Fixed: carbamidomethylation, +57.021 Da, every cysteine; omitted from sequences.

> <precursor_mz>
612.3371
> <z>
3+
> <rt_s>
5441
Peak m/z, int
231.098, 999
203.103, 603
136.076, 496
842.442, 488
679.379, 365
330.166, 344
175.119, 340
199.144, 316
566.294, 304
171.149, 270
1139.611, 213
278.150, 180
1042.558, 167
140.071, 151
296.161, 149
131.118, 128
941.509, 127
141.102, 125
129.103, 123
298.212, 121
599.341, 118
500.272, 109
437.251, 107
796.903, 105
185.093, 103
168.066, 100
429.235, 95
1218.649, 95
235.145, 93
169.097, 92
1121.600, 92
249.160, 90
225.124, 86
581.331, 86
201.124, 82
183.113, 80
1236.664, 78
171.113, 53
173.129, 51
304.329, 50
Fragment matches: Y immonium = 136.076, int(AP-28) = 141.102, int(AP) = 169.097, int(VA) = 171.113, int(VV-28) = 171.149, int(TV-28) = 173.129, y1 = 175.119, int(TV-18) = 183.113, int(VV) = 199.144, int(TV) = 201.124, a2 = 203.103, b2 = 231.098, int(PPT-18) = 278.150, int(PPT) = 296.161, int(VVV) = 298.212, b3 = 330.166, b4 = 429.235, y3 = 437.251, y4 = 566.294, b6-18 = 581.331, b6 = 599.341, y5 = 679.379, y6 = 842.442, y7 = 941.509, y8 = 1042.558, y9-18 = 1121.600, y9 = 1139.611, y10-18 = 1218.649, y10 = 1236.664
Ranked matches:
1) TEVVVAPPTVYLEYVR	0.99
Molecular formula: C86H135N19O25
Calculated monoisotopic mass: 1833.9877 Da
Cleavages seen: 12 of 15
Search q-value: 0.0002
Order taken from the database: T1-E2, V5-A6, Y14-V15

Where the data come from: The protein sample was treated with trypsin for digestion. Data were collected on Q Exactive.